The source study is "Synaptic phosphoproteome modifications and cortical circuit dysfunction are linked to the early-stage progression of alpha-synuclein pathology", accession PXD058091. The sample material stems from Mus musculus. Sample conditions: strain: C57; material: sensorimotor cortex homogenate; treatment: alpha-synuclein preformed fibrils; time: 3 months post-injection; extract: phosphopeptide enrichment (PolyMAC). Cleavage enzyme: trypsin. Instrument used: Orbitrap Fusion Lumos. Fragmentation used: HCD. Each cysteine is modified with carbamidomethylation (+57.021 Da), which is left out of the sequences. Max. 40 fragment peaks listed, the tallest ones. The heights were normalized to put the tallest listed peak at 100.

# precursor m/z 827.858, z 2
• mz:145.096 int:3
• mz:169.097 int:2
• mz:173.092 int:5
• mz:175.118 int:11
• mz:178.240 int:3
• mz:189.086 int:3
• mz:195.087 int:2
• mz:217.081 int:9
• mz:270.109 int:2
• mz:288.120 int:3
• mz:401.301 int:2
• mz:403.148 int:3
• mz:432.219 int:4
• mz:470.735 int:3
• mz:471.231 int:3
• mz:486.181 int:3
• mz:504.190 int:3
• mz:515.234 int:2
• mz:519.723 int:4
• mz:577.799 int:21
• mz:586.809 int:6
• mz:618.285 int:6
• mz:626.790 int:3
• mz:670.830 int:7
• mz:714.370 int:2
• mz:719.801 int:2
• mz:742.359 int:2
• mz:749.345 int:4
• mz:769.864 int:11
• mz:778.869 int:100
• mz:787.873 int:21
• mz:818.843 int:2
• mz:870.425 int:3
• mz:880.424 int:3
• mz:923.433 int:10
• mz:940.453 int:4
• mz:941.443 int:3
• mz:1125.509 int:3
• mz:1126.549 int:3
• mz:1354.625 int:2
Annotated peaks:
175.118 → y1
189.086 → a2
217.081 → b2
270.109 → b3-H2O
288.120 → b3
403.148 → b4
432.219 → y3
470.735 → y8-H3PO4 2+
486.181 → b5-H2O
504.190 → b5
519.723 → y8 2+
577.799 → y10-H3PO4 2+
618.285 → y5
626.790 → y10 2+
670.830 → y12-H3PO4 2+
778.869 → p-H3PO4 2+
818.843 → p-H2O 2+
870.425 → b8
940.453 → y8-H3PO4
1125.509 → b11-H3PO4
Rank 1: SEADTLPRS(ph)GEQER
Confidence in the match: 99%
Modified residues: phosphorylation on S9
Formula: C62H104N21O30P
Calculated mass: 1653.6996 Da
Intensity explained: 68%
Cleavages seen: 9 of 13
From protein: Hepatic and glial cell adhesion molecule (Hepacam, Q640R3)
Protein positions: 293-306
Protein's organism: Mus musculus
Stretches of unproven order: S1-E2, P7-R8, G10-E11, Q12-E13